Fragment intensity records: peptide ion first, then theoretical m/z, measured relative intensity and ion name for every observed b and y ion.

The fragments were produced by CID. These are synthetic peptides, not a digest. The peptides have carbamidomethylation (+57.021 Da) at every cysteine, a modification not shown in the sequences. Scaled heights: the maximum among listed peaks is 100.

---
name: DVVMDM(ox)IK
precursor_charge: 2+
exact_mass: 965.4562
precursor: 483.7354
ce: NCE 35
peak_mz: [215.103,314.171,376.688,407.232,445.212,522.259,560.238,653.300,752.368,820.358]
rel_int: [40.0,23.0,20.0,1.0,6.0,13.0,2.0,47.0,100.0,4.0]
label: ["b2","b3","y6++","y3","b4","y4","b5","y5","y6","b7"]

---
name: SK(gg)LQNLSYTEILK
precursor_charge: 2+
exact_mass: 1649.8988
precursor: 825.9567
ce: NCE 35
peak_mz: [260.197,330.177,373.281,427.237,443.261,483.779,502.324,571.320,575.299,603.371,604.830,639.820,661.372,685.363,696.362,752.904,766.435,782.441,798.447,853.467,885.479,966.551,1048.542,1080.594,1149.590,1208.652,1278.632,1321.736,1391.717,1504.801]
rel_int: [6.0,19.0,9.0,2.0,31.0,4.0,11.0,14.0,2.0,27.0,2.0,6.0,3.0,11.0,7.0,7.0,23.0,17.0,45.0,100.0,9.0,38.0,10.0,66.0,7.0,62.0,8.0,86.0,20.0,12.0]
label: ["y2","b2","y3","y7++","b3","y8++","y4","b4","b9++","y5","y10++","b10++","y11++","b5","b11++","b12++","y6","y12++","b6","y7","b7","y8","b8","y9","b9","y10","b10","y11","b11","b12"]

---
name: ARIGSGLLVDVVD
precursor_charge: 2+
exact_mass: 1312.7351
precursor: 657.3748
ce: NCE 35
peak_mz: [228.146,233.113,328.198,332.182,341.230,384.740,398.251,434.274,447.209,485.283,491.788,541.322,542.305,546.277,590.856,621.856,768.473,829.467,867.541,982.568,1081.636,1086.604]
rel_int: [1.0,8.0,1.0,2.0,1.0,1.0,1.0,3.0,8.0,5.0,19.0,55.0,29.0,6.0,100.0,1.0,11.0,1.0,35.0,15.0,41.0,3.0]
label: ["b2","y2","b7++","y3","b3","b8++","b4","b9++","y4","b5","b10++","b11++","b6","y5","b12++","y12++","b8","y8","b9","b10","b11","y11"]

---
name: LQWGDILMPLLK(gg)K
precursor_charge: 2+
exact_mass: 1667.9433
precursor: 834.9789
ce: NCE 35
peak_mz: [242.150,389.251,428.229,485.251,502.335,600.278,615.419,621.368,712.472,713.362,714.408,761.926,778.437,826.446,843.512,956.596,957.486,1069.680,1167.623,1184.707,1241.729,1280.707,1427.808,1522.845]
rel_int: [4.0,10.0,5.0,2.0,9.0,7.0,4.0,6.0,100.0,40.0,75.0,3.0,8.0,16.0,35.0,44.0,37.0,11.0,2.0,8.0,26.0,7.0,24.0,4.0]
label: ["b2","y2","b3","b4","y3","b5","y4","y10++","y5","b6","y11++","b12++","y12++","b7","y6","y7","b8","y8","b10","y9","y10","b11","y11","b12"]

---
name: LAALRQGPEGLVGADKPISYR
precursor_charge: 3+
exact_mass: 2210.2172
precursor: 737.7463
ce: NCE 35
peak_mz: [256.166,269.653,318.179,327.208,338.182,369.250,382.227,425.214,439.740,468.767,475.259,497.277,503.769,525.351,538.298,553.304,603.354,609.846,631.864,635.351,638.356,653.409,667.383,702.878,710.431,724.896,751.404,763.446,779.915,788.944,807.484,837.470,843.944,878.473,894.012,921.995,936.526,937.528,949.510,978.537,993.548,1006.532,1014.055,1019.060,1105.600,1106.632,1205.700,1262.722,1275.706,1333.759,1448.786]
rel_int: [1.0,2.0,1.0,1.0,2.0,2.0,13.0,6.0,2.0,3.0,6.0,15.0,21.0,9.0,5.0,27.0,5.0,5.0,4.0,72.0,15.0,6.0,3.0,2.0,100.0,3.0,2.0,19.0,9.0,2.0,2.0,1.0,1.0,18.0,4.0,2.0,10.0,7.0,10.0,3.0,12.0,53.0,9.0,3.0,13.0,31.0,18.0,2.0,1.0,4.0,9.0]
label: ["b3","y4++","y5++","b6++","y2","b4","y6++","y3","y7++","b9++","y8++","b10++","y9++","b5","y4","y10++","b12++","y11++","b13++","y5","y12++","b6","b14++","y13++","b7","b15++","y14++","y6","y15++","b16++","b8","b17++","y16++","y7","b18++","y17++","b9","b19++","y8","y18++","b10","y9","y19++","b20++","y10","b11","b12","b13","y12","b14","b15"]